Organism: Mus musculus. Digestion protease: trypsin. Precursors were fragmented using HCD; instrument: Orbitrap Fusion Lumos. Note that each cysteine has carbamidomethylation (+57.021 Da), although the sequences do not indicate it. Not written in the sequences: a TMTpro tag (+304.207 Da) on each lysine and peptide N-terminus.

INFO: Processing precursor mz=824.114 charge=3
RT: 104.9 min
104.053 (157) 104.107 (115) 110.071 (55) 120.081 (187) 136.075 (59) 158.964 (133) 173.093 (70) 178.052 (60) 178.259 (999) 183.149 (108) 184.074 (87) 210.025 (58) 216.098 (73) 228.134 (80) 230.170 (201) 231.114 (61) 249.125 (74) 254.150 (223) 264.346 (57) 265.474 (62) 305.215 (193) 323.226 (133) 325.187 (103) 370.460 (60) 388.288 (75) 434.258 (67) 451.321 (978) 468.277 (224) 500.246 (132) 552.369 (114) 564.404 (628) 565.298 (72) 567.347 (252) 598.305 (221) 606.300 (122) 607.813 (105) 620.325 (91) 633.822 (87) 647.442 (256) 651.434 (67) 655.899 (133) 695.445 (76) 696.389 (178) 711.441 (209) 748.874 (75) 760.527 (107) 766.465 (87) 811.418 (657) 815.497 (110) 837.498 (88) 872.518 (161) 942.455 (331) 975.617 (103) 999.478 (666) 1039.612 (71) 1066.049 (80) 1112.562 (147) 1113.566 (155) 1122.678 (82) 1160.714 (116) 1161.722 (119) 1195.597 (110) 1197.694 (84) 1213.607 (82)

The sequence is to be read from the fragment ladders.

The precursor has m/z 824.114 and charge 3+, which gives a neutral mass of 2469.320 Da.

y series, reading in from the C-terminus, initial value water plus a proton (19.018):
y1 451.321: +432.303 = K(+304.21)
y2 564.404: +113.083 = L/I
y3 711.441: +147.037 = M(+15.99)
y? 1039.612: +328.171 = a gap, not read here
Difference between MH+ and the last y ion: 1430.72 = a gap, not read here

Series: b; read from: N-terminus; start: a proton (1.007):
b1 468.277: +467.270 = Y with the terminal +304.21
b2 567.347: +99.070 = V
b3 696.389: +129.042 = E
b4 811.418: +115.029 = D
b5 942.455: +131.037 = M
b6 999.478: +57.023 = G
b7 1112.562: +113.084 = L/I
b8 1213.607: +101.045 = T

Given the precursor mass, the b ion at 1213.607 and the y ion at 1039.612 break bonds that are 218.12 apart: possibly A + F

Partial sequence: YVEDMGLT[gap 218.12][gap 328.171]M[+15.9949]LK. Each L may be isoleucine.

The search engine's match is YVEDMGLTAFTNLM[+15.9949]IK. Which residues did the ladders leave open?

- AF: calculated 218.106, observed 218.12
- TNL: calculated 328.175, observed 328.171
Its calculated mass is 2469.314 Da, and the precursor gives 2469.320.

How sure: very high
Peak identities:
imm(M)	104.053
imm(F)	120.081
imm(Y)	136.075
TA internal	173.093
TN internal	216.098
NL internal	228.134
FT-H2O internal	231.114
FT internal	249.125
intact tag	305.215
y1	451.321
b1	468.277
y2	564.404
b2	567.347
y3-CH4SO	647.442
b3	696.389
y3	711.441
y4-CH4SO	760.527
b4	811.418
b5	942.455
y6-CH4SO	975.617
b6	999.478
y6	1039.612
b7	1112.562
b7 iso1	1113.566
y7-CH4SO	1122.678
b8-H2O	1195.597
b8	1213.607